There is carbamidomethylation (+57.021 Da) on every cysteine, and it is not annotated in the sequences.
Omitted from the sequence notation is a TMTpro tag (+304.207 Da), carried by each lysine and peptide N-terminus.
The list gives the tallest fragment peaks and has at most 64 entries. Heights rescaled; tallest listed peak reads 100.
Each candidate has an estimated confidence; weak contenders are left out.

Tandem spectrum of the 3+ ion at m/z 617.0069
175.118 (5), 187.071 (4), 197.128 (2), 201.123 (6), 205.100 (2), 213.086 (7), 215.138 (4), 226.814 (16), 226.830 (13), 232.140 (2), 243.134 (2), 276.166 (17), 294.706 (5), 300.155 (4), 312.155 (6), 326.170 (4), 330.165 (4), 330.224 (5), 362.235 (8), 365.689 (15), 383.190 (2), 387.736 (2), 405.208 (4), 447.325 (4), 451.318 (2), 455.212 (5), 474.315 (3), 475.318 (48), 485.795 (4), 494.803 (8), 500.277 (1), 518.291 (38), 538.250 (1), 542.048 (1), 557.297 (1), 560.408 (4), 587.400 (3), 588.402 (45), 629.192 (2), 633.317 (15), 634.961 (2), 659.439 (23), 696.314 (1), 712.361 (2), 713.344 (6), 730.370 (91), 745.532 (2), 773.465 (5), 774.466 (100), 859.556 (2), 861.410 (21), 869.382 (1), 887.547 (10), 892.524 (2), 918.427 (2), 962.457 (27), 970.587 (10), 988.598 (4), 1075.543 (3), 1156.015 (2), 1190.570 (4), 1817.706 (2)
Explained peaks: y1 at 175.118 | int. AD at 187.071 | int. IT-H2O at 197.128 | int. PD at 213.086 | int. IT at 215.138 | int. LE at 243.134 | y2 at 276.166 | int. IAD at 300.155 | int. DIT-H2O at 312.155 | int. PDL at 326.170 | int. DIT at 330.165 | b1 at 362.235 | y6^2 at 365.689 | y3 at 405.208 | a2 at 447.325 | int. PDLE at 455.212 | b2 at 475.318 | y4-H2O at 500.277 | y4 at 518.291 | a3 at 560.408 | b3 at 588.402 | y5 at 633.317 | b4 at 659.439 | y6-H2O at 712.361 | y6-NH3 at 713.344 | y6 at 730.370 | b5 at 774.466 | a6 at 859.556 | y7 at 861.410 | b6 at 887.547 | y8 at 962.457 | b7-H2O at 970.587 | b7 at 988.598 | y9 at 1075.543 | y10 at 1190.570
Top candidate: GLIADITMPDLETR (firm)
Modifications: only the fixed ones
Theoretical neutral mass: 1847.9987 Da
Share of listed intensity explained: 85%
Cleavages seen: 13 of 13
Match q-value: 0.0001
Order not shown by the fragments: none

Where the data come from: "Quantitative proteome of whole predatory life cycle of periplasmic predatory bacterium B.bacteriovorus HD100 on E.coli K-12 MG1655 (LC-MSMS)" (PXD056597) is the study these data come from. Species of origin: Bdellovibrio bacteriovorus HD100. Conditions of this sample: strain: HD100 and K-12 MG1655; material: cell pellet; genotype: wild type; medium: Ca/HEPES buffer. The sample was digested using trypsin. MS instrument: Orbitrap Fusion Lumos.